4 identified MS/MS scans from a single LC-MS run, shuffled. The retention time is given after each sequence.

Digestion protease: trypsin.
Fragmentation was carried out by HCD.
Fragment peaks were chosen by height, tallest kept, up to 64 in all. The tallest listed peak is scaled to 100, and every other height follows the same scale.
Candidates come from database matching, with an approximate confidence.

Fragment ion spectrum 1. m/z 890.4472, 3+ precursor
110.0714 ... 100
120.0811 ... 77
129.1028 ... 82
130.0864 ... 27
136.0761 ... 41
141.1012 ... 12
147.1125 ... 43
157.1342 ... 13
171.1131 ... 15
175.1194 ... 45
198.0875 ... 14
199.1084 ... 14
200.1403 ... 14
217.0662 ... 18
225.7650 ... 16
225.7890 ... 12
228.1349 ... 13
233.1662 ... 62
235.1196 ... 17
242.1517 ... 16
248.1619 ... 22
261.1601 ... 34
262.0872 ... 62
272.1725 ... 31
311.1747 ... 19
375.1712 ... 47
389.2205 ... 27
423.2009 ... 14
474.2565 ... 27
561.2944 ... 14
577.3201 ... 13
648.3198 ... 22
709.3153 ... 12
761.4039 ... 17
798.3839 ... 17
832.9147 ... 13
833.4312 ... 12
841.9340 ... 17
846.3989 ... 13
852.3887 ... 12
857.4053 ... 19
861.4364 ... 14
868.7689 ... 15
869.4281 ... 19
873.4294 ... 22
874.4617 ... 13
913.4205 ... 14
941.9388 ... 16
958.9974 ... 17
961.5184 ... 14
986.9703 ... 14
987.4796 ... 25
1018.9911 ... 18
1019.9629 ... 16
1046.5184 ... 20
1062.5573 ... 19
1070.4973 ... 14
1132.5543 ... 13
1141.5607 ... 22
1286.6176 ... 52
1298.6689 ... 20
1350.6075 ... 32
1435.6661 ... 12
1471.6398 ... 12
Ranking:
1. FLQYNSPHPTVADHTSILSSPETK 0.99
Peak labels: immonium H (110.07), immonium F (120.08), y1-H2O (129.10), y1-NH3 (130.09), immonium Y (136.08), y1 (147.11), int VA (171.11), int PT (199.11), a2 (233.17), int PH (235.12), int LQ (242.15), y2 (248.16), b2 (261.16), b3 (389.22), int VADH (423.20), y4 (474.26), y5 (561.29), y6 (648.32), y7 (761.40), y16-H2O^2+ (832.91), y16-NH3^2+ (833.43), y16^2+ (841.93), b15-NH3^2+ (846.40), y18^2+ (959.00), y9 (961.52), b8 (987.48), b19-NH3^2+ (1046.52), y10 (1062.56), y21-NH3^2+ (1132.55)
tR = 36.9 min

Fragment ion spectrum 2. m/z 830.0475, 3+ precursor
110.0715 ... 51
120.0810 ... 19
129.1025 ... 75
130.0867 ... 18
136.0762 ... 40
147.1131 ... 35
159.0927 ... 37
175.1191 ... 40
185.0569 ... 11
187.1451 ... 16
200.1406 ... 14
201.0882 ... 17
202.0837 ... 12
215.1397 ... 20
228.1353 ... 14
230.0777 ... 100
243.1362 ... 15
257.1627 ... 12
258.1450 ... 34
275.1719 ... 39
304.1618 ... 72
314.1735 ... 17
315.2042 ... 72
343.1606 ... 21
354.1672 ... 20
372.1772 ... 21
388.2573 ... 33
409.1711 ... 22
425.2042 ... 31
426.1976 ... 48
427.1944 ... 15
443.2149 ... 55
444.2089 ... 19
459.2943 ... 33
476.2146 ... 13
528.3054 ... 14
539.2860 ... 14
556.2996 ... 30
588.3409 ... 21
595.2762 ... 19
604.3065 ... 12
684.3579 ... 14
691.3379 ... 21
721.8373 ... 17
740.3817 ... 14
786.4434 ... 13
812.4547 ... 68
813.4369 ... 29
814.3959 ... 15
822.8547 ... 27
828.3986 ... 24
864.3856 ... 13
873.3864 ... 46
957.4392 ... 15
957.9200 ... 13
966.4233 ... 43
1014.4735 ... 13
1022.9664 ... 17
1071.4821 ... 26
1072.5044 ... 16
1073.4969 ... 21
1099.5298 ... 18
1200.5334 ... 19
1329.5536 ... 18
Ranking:
1. DNLTLWTSDLEEGGEHSKGDER 0.99
Peak labels: immonium H (110.07), immonium W (159.09), y1 (175.12), int LT-CO (187.15), int NL-CO (200.14), a2 (202.08), int LT (215.14), int NL (228.14), b2 (230.08), int LE (243.14), y2 (304.16), b3 (343.16), int LEE-H2O (354.17), int LEE (372.18), b4-H2O (426.20), b4 (444.21), y4 (476.21), b5-H2O (539.29), y5 (604.31), y6 (691.34), y13^2+ (721.84), y15^2+ (822.85), y7 (828.40), y16-H2O^2+ (864.39), y16^2+ (873.39), y8 (957.44), y17-NH3^2+ (957.92), y17^2+ (966.42), y18^2+ (1022.97), y10 (1071.48), y19^2+ (1073.50), y11 (1200.53)
tR = 41.9 min

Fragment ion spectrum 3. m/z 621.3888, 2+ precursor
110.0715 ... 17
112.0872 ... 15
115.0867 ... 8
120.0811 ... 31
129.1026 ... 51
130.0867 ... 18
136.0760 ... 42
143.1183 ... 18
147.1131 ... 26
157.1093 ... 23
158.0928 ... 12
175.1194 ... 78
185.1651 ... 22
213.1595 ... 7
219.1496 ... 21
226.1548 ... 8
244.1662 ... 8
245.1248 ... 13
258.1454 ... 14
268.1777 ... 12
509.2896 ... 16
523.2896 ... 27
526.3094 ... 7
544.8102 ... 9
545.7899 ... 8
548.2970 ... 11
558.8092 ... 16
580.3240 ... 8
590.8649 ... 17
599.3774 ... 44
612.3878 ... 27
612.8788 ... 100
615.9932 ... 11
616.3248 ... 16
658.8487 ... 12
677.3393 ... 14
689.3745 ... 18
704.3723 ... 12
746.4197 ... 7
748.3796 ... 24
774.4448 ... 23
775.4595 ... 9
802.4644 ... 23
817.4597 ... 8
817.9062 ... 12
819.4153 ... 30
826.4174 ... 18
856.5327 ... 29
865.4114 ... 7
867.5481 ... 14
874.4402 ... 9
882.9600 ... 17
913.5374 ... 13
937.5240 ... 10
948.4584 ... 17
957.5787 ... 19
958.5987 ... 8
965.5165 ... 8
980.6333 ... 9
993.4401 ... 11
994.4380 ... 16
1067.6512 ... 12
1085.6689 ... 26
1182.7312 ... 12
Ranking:
1. RKTPSILALSR 0.99
Peak labels: immonium R-NH3 (112.09), y1-H2O (157.11), y1-NH3 (158.09), y1 (175.12), y2-NH3 (245.12), b2-NH3 (268.18), precursor-H2O^2+ (612.39), precursor-NH3^2+ (612.88), y8 (856.53), b8 (867.55), y9 (957.58), b9 (980.63), b10 (1067.65), y10 (1085.67)
tR = 23.5 min

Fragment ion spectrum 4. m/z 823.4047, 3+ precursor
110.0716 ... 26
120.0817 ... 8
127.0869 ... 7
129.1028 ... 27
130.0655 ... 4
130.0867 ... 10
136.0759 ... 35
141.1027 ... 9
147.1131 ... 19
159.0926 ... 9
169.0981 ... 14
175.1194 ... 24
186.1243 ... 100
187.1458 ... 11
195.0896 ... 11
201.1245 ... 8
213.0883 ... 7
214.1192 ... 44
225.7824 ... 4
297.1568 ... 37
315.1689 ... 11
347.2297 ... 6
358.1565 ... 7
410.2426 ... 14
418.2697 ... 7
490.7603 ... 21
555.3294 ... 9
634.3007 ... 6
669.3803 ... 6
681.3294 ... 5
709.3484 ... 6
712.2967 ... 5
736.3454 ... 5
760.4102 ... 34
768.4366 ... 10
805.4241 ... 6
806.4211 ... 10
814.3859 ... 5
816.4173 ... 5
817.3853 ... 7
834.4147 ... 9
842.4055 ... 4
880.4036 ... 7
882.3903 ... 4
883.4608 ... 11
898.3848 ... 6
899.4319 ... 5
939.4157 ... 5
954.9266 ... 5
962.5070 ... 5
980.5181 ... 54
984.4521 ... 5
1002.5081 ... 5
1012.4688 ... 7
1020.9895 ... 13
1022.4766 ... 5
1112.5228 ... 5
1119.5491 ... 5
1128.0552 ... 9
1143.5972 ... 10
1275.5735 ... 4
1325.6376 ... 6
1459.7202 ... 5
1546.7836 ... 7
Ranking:
1. NVTIWGNHSSTQYPDVNHATVK 0.99
Peak labels: immonium H (110.07), y1-H2O (129.10), y1-NH3 (130.09), immonium Y (136.08), y1 (147.11), immonium W (159.09), a2 (186.12), y4-NH3^2+ (201.12), int PD (213.09), b2 (214.12), b3-H2O (297.16), b3 (315.17), y3 (347.23), b4-H2O (410.24), y4 (418.27), y9^2+ (490.76), y5 (555.33), int PDVNHA (634.30), y6 (669.38), b13-NH3^2+ (736.35), y7 (768.44), precursor-H2O^3+ (817.39), y15^2+ (842.41), y8 (883.46), y16^2+ (899.43), y9-H2O (962.51), y9 (980.52), y18-NH3^2+ (1012.47), y18^2+ (1020.99), y20-NH3^2+ (1119.55), y20^2+ (1128.06), y10 (1143.60), b12 (1325.64), y13 (1459.72)
tR = 31.5 min